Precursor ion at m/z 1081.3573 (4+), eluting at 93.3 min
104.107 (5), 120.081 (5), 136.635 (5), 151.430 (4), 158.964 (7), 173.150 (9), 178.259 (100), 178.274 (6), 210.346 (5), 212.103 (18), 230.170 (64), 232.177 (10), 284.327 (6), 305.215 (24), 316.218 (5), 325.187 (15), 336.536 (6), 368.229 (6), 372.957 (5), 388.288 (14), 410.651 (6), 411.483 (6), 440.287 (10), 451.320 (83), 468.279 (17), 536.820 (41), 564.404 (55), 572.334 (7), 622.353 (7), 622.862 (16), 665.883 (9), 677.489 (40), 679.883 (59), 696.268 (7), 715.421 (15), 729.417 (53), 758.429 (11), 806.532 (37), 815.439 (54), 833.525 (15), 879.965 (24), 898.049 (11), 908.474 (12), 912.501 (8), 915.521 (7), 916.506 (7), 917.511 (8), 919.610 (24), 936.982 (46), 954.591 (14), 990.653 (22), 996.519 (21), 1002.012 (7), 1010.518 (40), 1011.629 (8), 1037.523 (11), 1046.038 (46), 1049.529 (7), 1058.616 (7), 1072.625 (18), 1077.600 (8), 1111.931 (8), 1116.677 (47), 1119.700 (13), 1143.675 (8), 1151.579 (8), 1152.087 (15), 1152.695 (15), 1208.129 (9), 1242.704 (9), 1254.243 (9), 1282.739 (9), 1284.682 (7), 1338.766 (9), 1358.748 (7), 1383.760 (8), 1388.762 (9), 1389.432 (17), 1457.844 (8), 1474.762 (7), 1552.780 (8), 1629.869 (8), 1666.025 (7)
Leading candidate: [+304.2071]-YGK[+304.2071]DATNVGDEGGFAPNILENK[+304.2071]EALELLK[+304.2071] (99%)
PTMs: a TMTpro tag on the N-terminus, a TMTpro tag on K3, a TMTpro tag on K22 and a TMTpro tag on K29 | Precursor mass error: +1.1 ppm | Explained intensity: 67% | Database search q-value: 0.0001 | Organism: Mus musculus | Observed mass: 4321.400 Da | Residues whose order the peaks leave open: G2-D4, G9-D10, P16-N17, N21-K22
Identified fragments: immonium F 120.081, PN internal 212.103, cleaved tag 305.215, PNI internal 325.187, a1 440.287, y1 451.320, b1 468.279, b4++ 536.820, y2 564.404, b5++ 572.334, b6++ 622.862, y3 677.489, b7++ 679.883, b8++ 729.417, y4 806.532, b10++ 815.439, y9++ 833.525, b11++ 879.965, y10++ 898.049, b12++ 908.474, y5 919.610, b13++ 936.982, y11++ 954.591, y6 990.653, b14-NH3++ 1002.012, b14++ 1010.518, b15-NH3++ 1037.523, b15++ 1046.038, b4 1072.625, y14++ 1116.677, y7 1119.700, b5 1143.675, b17++ 1151.579, b17++ isotope 1152.087, b18++ 1208.129, y17++ 1254.243, y18++ 1282.739, y19-NH3++ 1338.766, b7 1358.748, b8 1457.844, b10 1629.869, y9 1666.025

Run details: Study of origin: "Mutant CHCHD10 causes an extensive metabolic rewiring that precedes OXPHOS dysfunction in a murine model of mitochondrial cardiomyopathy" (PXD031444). Species sampled: Mus musculus. Sample conditions: material: heart. The peptides result from digestion with trypsin. Acquisition: HCD on Orbitrap Fusion Lumos.